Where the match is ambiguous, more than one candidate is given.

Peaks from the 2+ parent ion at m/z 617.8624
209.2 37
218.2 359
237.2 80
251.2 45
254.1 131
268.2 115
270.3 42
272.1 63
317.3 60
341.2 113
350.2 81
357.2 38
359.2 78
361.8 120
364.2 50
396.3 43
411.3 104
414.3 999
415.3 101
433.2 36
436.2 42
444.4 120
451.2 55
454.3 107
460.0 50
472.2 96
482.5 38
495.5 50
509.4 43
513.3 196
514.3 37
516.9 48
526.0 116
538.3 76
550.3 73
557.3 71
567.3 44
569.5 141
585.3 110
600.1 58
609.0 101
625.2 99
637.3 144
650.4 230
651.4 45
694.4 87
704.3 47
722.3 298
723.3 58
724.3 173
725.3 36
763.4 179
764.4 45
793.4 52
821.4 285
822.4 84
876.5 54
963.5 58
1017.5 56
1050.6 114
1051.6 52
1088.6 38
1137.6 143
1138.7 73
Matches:
  PSSSLLHVPVAK (prob. 99%)
Modifications: none
Molecular formula: C56H95N15O16
Monoisotopic mass: 1233.7081 Da
Intensity explained: 76%
Bonds covered: 11 of 11
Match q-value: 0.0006
From protein: 5-methyltetrahydropteroyltriglutamate--homocysteine methyltransferase (metE, P80877)
Order not fixed by the main ion series: none
Assignments: y2+ at 218.2, b3-H2O+ at 254.1, b3+ at 272.1, y3+ at 317.3, b4-H2O+ at 341.2, b4+ at 359.2, b7++ at 361.8, y4-H2O+ at 396.3, b8++ at 411.3, y4+ at 414.3, y4+ isotope at 415.3, b5-H2O+ at 454.3, b5+ at 472.2, y5+ at 513.3, y5+ isotope at 514.3, y10++ at 526.0, a6+ at 557.3, b6-H2O+ at 567.3, y11++ at 569.5, b6+ at 585.3, p-H2O++ at 609.0, y6+ at 650.4, y6+ isotope at 651.4, a7+ at 694.4, b7-H2O+ at 704.3, b7+ at 722.3, b7+ isotope at 723.3, y7+ at 763.4, y7+ isotope at 764.4, a8+ at 793.4, b8+ at 821.4, b8+ isotope at 822.4, y8+ at 876.5, y9+ at 963.5, b10+ at 1017.5, y10+ at 1050.6, y10+ isotope at 1051.6, b11+ at 1088.6, y11+ at 1137.6, y11+ isotope at 1138.7

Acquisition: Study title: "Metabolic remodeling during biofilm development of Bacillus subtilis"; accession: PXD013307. The material is from Bacillus subtilis subsp. subtilis NCIB 3610 = ATCC 6051 = DSM 10. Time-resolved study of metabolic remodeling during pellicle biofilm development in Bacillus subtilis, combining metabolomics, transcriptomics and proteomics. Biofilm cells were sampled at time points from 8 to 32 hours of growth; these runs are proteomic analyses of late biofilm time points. Protease used: trypsin. Frag. method: HCD. Low-resolution MS/MS; allow 0.5 m/z on fragment masses.